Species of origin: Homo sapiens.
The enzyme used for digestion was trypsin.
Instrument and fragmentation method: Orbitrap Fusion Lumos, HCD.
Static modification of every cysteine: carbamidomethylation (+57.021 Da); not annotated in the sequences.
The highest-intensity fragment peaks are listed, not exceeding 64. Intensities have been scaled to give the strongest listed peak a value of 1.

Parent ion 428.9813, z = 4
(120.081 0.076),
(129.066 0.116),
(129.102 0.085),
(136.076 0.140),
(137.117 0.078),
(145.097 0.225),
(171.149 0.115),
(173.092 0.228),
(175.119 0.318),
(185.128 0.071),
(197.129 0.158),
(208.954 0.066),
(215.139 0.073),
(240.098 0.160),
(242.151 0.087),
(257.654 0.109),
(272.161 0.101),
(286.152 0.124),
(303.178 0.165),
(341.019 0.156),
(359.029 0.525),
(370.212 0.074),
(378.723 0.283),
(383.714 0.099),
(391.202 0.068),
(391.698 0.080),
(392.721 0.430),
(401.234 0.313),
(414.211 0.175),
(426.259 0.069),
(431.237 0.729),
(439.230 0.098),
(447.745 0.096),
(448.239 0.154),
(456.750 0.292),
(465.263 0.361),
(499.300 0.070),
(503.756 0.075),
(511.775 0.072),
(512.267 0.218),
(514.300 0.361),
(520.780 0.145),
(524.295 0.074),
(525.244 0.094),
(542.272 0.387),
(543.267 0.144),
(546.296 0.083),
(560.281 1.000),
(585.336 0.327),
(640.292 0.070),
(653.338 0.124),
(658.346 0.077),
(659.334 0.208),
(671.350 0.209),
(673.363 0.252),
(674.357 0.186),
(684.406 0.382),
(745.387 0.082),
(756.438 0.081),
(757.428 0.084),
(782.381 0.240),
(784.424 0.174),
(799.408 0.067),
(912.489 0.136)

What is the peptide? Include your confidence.
RKQEELQQLEQQR 0.99

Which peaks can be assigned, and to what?
175.119 y1, 242.151 internal-LQ, 286.152 y2-NH3, 303.178 y2, 370.212 internal-LQQ, 383.714 b6-H2O^2, 392.721 b6^2, 414.211 y3-NH3, 431.237 y3, 447.745 b7-H2O^2, 448.239 b7-NH3^2, 456.750 b7^2, 511.775 b8-H2O^2, 512.267 b8-NH3^2, 520.780 b8^2, 524.295 b4-H2O, 542.272 y4-H2O, 560.281 y4, 653.338 b5-H2O, 671.350 b5, 673.363 y5, 912.489 b7